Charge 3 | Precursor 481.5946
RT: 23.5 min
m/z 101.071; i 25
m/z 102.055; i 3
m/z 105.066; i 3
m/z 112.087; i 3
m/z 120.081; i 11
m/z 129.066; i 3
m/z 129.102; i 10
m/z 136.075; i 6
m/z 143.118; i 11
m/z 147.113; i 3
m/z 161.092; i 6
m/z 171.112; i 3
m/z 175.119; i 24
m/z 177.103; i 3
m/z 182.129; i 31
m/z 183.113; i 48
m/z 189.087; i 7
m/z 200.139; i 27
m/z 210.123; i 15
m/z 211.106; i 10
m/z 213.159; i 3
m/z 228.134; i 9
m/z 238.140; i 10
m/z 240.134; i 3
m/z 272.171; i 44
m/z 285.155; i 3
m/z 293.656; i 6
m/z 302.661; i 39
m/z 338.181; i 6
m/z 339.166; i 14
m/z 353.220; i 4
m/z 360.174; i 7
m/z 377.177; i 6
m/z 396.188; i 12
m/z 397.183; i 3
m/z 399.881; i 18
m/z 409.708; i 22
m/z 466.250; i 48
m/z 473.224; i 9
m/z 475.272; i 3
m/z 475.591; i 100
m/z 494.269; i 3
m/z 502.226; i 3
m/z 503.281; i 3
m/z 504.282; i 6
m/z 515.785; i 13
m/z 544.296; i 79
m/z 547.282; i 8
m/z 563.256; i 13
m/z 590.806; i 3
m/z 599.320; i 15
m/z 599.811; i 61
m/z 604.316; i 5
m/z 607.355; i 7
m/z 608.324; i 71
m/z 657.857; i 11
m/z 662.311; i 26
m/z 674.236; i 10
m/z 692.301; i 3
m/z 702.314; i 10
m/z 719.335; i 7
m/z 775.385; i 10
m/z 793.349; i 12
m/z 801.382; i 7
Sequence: QVQGVIVDESGRR
Conf.: 99%
Close rivals: -
Mods: none
Formula: C59H103N21O21
Calculated monoisotopic mass: 1441.7637 Da
Intensity explained: 67%
Backbone bonds with an ion: 10 of 12
Protein's organism: Toxoplasma gondii
Measured neutral mass: 1441.762 Da
Order not shown by the fragments: S10-R12
Peak annotations:
m/z 101.071; i 25; annotation a1
m/z 102.055; i 3; annotation imm. E
m/z 105.066; i 3; annotation ?
m/z 112.087; i 3; annotation imm. R-NH3
m/z 120.081; i 11; annotation ?
m/z 129.066; i 3; annotation ?
m/z 129.102; i 10; annotation ?
m/z 136.075; i 6; annotation ?
m/z 143.118; i 11; annotation ?
m/z 147.113; i 3; annotation ?
m/z 161.092; i 6; annotation ?
m/z 171.112; i 3; annotation ?
m/z 175.119; i 24; annotation y1
m/z 177.103; i 3; annotation ?
m/z 182.129; i 31; annotation ?
m/z 183.113; i 48; annotation ?
m/z 189.087; i 7; annotation ?
m/z 200.139; i 27; annotation a2
m/z 210.123; i 15; annotation b2-H2O
m/z 211.106; i 10; annotation b2-NH3
m/z 213.159; i 3; annotation int(VI)
m/z 228.134; i 9; annotation b2
m/z 238.140; i 10; annotation y4++
m/z 240.134; i 3; annotation ?
m/z 272.171; i 44; annotation ?
m/z 285.155; i 3; annotation int(VQG)
m/z 293.656; i 6; annotation y5-H2O++
m/z 302.661; i 39; annotation y5++
m/z 338.181; i 6; annotation b3-H2O
m/z 339.166; i 14; annotation b3-NH3
m/z 353.220; i 4; annotation ?
m/z 360.174; i 7; annotation y6++
m/z 377.177; i 6; annotation ?
m/z 396.188; i 12; annotation b4-NH3
m/z 397.183; i 3; annotation ?
m/z 399.881; i 18; annotation ?
m/z 409.708; i 22; annotation y7++
m/z 466.250; i 48; annotation y8++
m/z 473.224; i 9; annotation ?
m/z 475.272; i 3; annotation y4
m/z 475.591; i 100; annotation precursor-H2O+++
m/z 494.269; i 3; annotation b5-H2O
m/z 502.226; i 3; annotation ?
m/z 503.281; i 3; annotation ?
m/z 504.282; i 6; annotation ?
m/z 515.785; i 13; annotation y9++
m/z 544.296; i 79; annotation y10++
m/z 547.282; i 8; annotation ?
m/z 563.256; i 13; annotation ?
m/z 590.806; i 3; annotation ?
m/z 599.320; i 15; annotation y11-H2O++
m/z 599.811; i 61; annotation y11-NH3++
m/z 604.316; i 5; annotation y5
m/z 607.355; i 7; annotation b6-H2O
m/z 608.324; i 71; annotation y11++
m/z 657.857; i 11; annotation y12++
m/z 662.311; i 26; annotation ?
m/z 674.236; i 10; annotation ?
m/z 692.301; i 3; annotation ?
m/z 702.314; i 10; annotation y6-NH3
m/z 719.335; i 7; annotation y6
m/z 775.385; i 10; annotation ?
m/z 793.349; i 12; annotation ?
m/z 801.382; i 7; annotation y7-NH3

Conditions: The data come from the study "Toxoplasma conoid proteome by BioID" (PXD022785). Source species: Toxoplasma gondii RH. Experimental condition: strain: RH Δku80 TATi; material: tachyzoites; treatment: biotin; dose: 150 µM; time: 24 h; medium: ED1 medium in human foreskin fibroblasts; extract: streptavidin pulldown. Digest: trypsin. Spectra from Q Exactive.